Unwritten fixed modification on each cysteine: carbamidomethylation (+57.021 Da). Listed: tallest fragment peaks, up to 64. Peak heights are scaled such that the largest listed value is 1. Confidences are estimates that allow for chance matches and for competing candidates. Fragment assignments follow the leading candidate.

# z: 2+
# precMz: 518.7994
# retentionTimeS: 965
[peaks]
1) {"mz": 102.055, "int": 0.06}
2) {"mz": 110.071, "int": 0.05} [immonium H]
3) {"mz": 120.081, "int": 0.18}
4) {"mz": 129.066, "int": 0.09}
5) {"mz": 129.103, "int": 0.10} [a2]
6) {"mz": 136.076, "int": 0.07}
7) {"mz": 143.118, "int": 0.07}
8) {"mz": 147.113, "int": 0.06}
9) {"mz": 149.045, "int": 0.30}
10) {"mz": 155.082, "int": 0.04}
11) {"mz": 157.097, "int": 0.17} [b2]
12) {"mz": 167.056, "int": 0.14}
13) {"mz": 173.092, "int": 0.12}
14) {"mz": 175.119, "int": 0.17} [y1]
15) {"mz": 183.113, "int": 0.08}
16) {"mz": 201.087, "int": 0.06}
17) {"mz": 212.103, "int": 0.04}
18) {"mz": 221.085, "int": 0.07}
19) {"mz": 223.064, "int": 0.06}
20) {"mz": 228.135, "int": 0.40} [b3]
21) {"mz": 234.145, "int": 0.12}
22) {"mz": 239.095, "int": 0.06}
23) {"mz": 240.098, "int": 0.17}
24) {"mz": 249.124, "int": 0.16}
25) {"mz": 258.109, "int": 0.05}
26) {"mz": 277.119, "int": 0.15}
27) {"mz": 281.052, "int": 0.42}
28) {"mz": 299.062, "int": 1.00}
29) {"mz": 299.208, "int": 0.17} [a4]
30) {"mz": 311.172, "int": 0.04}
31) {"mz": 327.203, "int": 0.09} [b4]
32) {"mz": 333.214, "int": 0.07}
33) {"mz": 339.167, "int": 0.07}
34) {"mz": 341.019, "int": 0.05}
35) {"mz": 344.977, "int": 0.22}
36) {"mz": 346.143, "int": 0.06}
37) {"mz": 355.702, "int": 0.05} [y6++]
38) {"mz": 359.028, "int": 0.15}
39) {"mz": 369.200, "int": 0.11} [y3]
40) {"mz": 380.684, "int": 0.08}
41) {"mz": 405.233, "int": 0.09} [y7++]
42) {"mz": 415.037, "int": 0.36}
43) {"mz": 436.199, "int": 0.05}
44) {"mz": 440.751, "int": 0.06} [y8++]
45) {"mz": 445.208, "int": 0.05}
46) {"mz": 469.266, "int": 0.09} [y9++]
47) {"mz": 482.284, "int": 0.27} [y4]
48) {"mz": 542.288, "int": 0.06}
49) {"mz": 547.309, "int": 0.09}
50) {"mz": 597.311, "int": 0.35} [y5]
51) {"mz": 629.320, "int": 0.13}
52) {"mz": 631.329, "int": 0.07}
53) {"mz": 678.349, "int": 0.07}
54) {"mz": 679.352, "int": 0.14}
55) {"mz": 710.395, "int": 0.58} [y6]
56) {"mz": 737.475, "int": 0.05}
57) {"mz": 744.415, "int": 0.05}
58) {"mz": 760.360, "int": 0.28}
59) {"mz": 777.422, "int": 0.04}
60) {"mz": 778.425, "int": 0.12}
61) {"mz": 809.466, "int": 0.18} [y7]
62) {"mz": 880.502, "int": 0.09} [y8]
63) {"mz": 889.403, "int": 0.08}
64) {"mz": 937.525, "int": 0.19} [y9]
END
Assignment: VGAVIDLGHR 0.99
Formula: C45H77N15O13; Mass error: +1.7 ppm; Bonds covered: 8 of 9; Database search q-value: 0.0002; Order not shown by the fragments: G8-H9
Probable second peptide in the scan: FEMSHMVR, charge 2, m/z 518.74; its peaks: b2 277.119, y4 542.288, y5 629.320, y6 760.360, y7 889.403

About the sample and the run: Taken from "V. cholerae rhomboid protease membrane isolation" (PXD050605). Organism(s): Vibrio cholerae O1 biovar El Tor str. N16961. Membrane fractions of Vibrio cholerae wild type, a glpG deletion mutant and an rssP insertion mutant were compared by label-free proteomics. The aim was to find proteins that need the rhomboid proteases GlpG or RssP for membrane localization. Sample conditions: strain: N16961; material: membrane fraction; fraction: gel band 10. The peptides come from proteins digested with trypsin. Instrument | Orbitrap Fusion Lumos.